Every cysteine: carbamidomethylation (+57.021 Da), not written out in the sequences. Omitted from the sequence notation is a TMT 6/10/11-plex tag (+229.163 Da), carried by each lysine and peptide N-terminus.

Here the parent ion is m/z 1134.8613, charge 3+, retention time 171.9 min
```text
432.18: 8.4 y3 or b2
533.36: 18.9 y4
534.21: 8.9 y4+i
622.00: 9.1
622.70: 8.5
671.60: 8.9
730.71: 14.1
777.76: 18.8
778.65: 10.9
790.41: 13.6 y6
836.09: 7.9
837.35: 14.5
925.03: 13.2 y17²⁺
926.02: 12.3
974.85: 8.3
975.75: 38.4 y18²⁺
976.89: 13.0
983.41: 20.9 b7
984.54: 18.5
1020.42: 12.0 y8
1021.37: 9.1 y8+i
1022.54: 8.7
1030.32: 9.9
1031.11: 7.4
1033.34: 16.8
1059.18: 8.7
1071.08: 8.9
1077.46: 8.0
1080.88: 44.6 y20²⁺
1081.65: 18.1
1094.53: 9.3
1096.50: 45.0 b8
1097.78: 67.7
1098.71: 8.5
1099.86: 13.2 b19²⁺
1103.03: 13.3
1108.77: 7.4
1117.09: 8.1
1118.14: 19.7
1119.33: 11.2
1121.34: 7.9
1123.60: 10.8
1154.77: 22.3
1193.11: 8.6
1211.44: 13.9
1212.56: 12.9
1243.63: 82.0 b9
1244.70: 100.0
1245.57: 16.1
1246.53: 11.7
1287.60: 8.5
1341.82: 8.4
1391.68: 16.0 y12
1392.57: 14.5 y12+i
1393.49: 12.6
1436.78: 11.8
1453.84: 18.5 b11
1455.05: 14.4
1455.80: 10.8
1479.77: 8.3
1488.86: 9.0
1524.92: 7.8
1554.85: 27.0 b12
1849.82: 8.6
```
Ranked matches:
- AMSDMAFIFPITPASAMGENADDWATEQR - highly likely, 90%
Calculated mass: 3401.5569 Da
Explained intensity: 37%
Bonds covered: 10 of 28
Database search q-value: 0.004
Protein match: Pyruvate:ferredoxin oxidoreductase (PAPYR_12211, A0ABQ8U3W5)
Organism: Paratrimastix pyriformis

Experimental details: Origin (species): Paratrimastix pyriformis. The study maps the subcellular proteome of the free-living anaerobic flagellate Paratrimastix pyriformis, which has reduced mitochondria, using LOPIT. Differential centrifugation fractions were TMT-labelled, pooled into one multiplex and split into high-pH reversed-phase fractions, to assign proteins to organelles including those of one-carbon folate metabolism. The sample: material: cells; tmt channels: differential centrifugation subcellular fractions (LOPIT). Protease used: trypsin. The mass spectrometer used was Orbitrap Fusion, with CID as the fragmentation method. Expect fragment mass errors of up to 0.5 m/z.